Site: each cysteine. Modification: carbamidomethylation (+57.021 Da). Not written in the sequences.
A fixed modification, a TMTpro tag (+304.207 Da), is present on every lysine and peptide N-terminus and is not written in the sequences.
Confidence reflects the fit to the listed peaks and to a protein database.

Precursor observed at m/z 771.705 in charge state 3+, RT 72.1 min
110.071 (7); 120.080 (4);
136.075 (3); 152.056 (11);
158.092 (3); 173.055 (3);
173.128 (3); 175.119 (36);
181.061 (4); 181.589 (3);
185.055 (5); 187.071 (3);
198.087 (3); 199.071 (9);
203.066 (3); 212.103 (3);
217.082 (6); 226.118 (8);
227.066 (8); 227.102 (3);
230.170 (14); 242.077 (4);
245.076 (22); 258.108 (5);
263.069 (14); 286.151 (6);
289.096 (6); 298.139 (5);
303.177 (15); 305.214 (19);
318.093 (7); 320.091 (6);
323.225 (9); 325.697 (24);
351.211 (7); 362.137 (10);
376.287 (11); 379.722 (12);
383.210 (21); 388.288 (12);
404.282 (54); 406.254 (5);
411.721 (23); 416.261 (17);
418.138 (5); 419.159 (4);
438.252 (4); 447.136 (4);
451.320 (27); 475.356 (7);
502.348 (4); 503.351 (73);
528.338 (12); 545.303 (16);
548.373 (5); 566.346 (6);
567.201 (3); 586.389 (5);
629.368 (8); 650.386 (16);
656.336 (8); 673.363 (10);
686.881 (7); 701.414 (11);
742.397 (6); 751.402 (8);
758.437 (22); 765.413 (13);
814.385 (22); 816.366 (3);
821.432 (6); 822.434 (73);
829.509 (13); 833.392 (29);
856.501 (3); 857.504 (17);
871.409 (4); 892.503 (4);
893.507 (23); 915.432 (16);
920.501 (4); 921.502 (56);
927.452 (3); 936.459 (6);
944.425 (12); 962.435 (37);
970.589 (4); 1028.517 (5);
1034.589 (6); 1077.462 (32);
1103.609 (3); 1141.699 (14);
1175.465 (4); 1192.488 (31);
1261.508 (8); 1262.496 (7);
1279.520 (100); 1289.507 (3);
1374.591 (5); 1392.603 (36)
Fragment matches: [(175.119, "y1"), (303.177, "y2"), (416.261, "y3"), (545.303, "y4"), (673.363, "y5"), (833.392, "y6"), (962.435, "y7"), (1077.462, "y8"), (1192.488, "y9"), (1279.520, "y10"), (1392.603, "y11"), (404.282, "b1"), (503.351, "b2"), (650.386, "b3"), (765.413, "b4"), (822.434, "b5"), (921.502, "b6"), (1034.589, "b7"), (158.092, "y1-NH3"), (286.151, "y2-NH3"), (656.336, "y5-NH3"), (816.366, "y6-NH3"), (944.425, "y7-H2O"), (1175.465, "y9-NH3"), (1261.508, "y10-H2O"), (1262.496, "y10-NH3"), (1374.591, "y11-H2O"), (586.389, "b3-CH4SO"), (701.414, "b4-CH4SO"), (758.437, "b5-CH4SO"), (857.504, "b6-CH4SO"), (970.589, "b7-CH4SO"), (1103.609, "b8-H2O"), (376.287, "a1"), (475.356, "a2"), (893.507, "a6"), (173.055, "DG internal"), (185.055, "SD-H2O internal"), (203.066, "SD internal"), (217.082, "DE-CO internal"), (227.066, "DE-H2O internal"), (245.076, "DE internal"), (258.108, "QE internal"), (263.069, "M[Oxidation]D internal"), (289.096, "CQ internal"), (318.093, "SDD internal"), (320.091, "M[Oxidation]DG internal"), (362.137, "VM[Oxidation]D internal"), (418.138, "ECQ internal"), (419.159, "VM[Oxidation]DG internal"), (447.136, "SDDE internal"), (305.214, "cleaved tag")]
Candidates:
  VVM[Oxidation]DGVISDDECQELQR, 0.99
Mods: oxidation on M3; Matched intensity: 71%; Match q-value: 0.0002; Stretches of unproven order: none

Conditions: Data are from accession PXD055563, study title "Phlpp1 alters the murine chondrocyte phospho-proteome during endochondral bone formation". The sample under study is from Mus musculus. Enzyme used for proteolysis: trypsin. Analysis was carried out on Orbitrap Fusion Lumos.